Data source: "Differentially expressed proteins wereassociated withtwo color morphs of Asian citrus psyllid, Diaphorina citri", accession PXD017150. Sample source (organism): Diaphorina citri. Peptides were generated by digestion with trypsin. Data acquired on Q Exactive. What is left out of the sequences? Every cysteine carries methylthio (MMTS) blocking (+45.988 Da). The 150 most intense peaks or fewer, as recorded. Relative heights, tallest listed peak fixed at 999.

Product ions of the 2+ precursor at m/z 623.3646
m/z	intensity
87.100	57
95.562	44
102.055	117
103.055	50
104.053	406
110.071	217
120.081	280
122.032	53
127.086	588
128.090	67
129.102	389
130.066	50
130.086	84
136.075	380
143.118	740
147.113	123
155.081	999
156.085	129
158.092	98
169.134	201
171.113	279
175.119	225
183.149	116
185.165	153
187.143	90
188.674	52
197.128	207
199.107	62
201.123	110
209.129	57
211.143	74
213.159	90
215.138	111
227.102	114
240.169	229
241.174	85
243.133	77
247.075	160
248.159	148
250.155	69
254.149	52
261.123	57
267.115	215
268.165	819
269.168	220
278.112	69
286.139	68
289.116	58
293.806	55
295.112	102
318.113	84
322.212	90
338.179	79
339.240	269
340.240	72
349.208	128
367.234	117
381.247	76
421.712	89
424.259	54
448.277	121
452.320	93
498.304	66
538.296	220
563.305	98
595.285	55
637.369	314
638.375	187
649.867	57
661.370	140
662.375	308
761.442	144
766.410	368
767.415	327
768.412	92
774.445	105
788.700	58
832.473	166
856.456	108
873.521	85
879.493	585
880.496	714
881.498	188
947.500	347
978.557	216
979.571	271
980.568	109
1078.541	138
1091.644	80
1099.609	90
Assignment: GPLVLEVVTYR
ID confidence: 0.99
Mods: none; Chemical formula: C58H96N14O16; Share of listed intensity explained: 43%; Backbone bonds with an ion: 8 of 10; Species: Diaphorina citri; Neutral mass: 1244.715 Da
Assignments: {"102.06": "imm. E", "127.09": "a2", "128.09": "a2 M+1", "136.08": "imm. Y", "155.08": "b2", "156.09": "b2 M+1", "158.09": "y1-NH3", "175.12": "y1", "240.17": "a3", "241.17": "a3 M+1", "250.16": "b3-H2O", "268.17": "b3", "269.17": "b3 M+1", "338.18": "y2", "339.24": "a4", "340.24": "a4 M+1", "367.23": "b4", "538.30": "y4", "637.37": "y5", "638.38": "y5 M+1", "766.41": "y6", "767.42": "y6 M+1", "768.41": "y6 M+2", "879.49": "y7", "978.56": "y8", "1091.64": "y9"}